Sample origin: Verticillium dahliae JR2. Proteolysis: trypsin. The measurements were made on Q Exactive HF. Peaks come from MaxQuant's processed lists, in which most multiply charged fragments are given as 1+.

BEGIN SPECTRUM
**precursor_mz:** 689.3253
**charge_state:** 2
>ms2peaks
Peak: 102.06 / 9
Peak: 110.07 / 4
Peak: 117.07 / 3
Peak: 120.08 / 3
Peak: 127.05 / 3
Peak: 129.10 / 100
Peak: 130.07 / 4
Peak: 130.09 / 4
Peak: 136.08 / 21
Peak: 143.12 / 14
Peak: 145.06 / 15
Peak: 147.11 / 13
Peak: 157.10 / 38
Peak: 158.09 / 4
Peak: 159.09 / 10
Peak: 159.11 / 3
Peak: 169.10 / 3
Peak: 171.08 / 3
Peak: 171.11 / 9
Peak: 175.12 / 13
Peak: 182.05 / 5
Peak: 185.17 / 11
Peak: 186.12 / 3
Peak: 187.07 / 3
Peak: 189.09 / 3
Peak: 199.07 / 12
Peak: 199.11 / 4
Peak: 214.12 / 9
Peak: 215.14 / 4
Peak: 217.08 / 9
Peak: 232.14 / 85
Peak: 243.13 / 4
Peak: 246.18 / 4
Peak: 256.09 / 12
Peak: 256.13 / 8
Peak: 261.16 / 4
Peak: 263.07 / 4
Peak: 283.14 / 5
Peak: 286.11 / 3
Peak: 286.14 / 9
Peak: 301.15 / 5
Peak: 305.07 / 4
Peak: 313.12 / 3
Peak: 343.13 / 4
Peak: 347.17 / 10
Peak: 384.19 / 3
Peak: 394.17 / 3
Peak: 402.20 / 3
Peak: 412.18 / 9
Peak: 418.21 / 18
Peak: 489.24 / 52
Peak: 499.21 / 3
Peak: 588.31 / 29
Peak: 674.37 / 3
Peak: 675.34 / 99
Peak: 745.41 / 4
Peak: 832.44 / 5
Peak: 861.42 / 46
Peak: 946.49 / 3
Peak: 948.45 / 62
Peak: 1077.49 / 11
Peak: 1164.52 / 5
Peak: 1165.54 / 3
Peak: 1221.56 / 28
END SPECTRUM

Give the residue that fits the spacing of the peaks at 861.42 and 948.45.
The step is 87.03; serine (S) has residue mass 87.03 and matches it.

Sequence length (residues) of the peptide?
Peptide length = 14 residues.

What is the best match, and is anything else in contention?
GVGSESWSVAADGR
Estimated confidence: 0.99

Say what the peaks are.
102.06 [immonium E] | 117.07 [int GS-CO] | 127.05 [int GS-H2O] | 129.10 [a2] | 143.12 [int VA-CO] | 145.06 [int GS] | 157.10 [b2] | 158.09 [y1-NH3] | 159.09 [immonium W] | 171.11 [int VA] | 175.12 [y1] | 186.12 [a3] | 187.07 [int AD] | 189.09 [int SE-CO] | 199.07 [int SE-H2O] | 214.12 [b3] | 217.08 [int SE] | 232.14 [y2] | 283.14 [b4-H2O] | 301.15 [b4] | 347.17 [y3] | 412.18 [b5-H2O] | 418.21 [y4] | 489.24 [y5] | 499.21 [b6-H2O] | 588.31 [y6] | 675.34 [y7] | 861.42 [y8] | 948.45 [y9] | 1077.49 [y10] | 1164.52 [y11] | 1221.56 [y12]

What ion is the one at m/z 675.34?
m/z 675.34 is due to y7, that is, the last 7 residues (SVAADGR), charge 1+.